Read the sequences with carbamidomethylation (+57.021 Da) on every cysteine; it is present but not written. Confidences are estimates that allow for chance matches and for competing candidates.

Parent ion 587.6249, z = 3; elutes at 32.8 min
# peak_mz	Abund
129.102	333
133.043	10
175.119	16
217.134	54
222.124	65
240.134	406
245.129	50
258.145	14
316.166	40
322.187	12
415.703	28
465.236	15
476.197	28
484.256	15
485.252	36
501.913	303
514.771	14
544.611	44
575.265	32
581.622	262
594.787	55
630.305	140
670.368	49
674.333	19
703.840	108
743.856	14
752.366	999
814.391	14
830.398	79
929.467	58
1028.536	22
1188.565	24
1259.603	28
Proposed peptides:
- EKPFACVVCGKYFR (0.99)
Modifications: only the fixed ones
Theoretical neutral mass: 1759.8538 Da
Explained intensity: 88%
Stretches of unproven order: G10-K11
Interpreted peaks: imm. C(cam) (133.043) | y1 (175.119) | internal PF-CO (217.134) | b2-H2O (240.134) | internal PF (245.129) | b2 (258.145) | internal PFA (316.166) | y2 (322.187) | y6(2+) (415.703) | y7(2+) (465.236) | internal PFAC (476.197) | b4-H2O (484.256) | y3 (485.252) | y12(3+) (501.913) | y8(2+) (514.771) | y13(3+) (544.611) | internal PFACV (575.265) | precursor-H2O(3+) (581.622) | y9(2+) (594.787) | y10(2+) (630.305) | y5 (670.368) | internal PFACVV (674.333) | y11(2+) (703.840) | y12-NH3(2+) (743.856) | y12(2+) (752.366) | b7-H2O (814.391) | y6 (830.398) | y7 (929.467) | y8 (1028.536) | y9 (1188.565) | y10 (1259.603)

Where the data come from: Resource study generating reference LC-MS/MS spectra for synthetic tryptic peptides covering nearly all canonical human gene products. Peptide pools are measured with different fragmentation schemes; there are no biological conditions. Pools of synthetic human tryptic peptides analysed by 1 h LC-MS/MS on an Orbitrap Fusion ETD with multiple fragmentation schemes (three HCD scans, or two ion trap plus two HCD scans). Sample details: run type: standard. Fragmentation was carried out by HCD. The sample consists of synthetic peptides.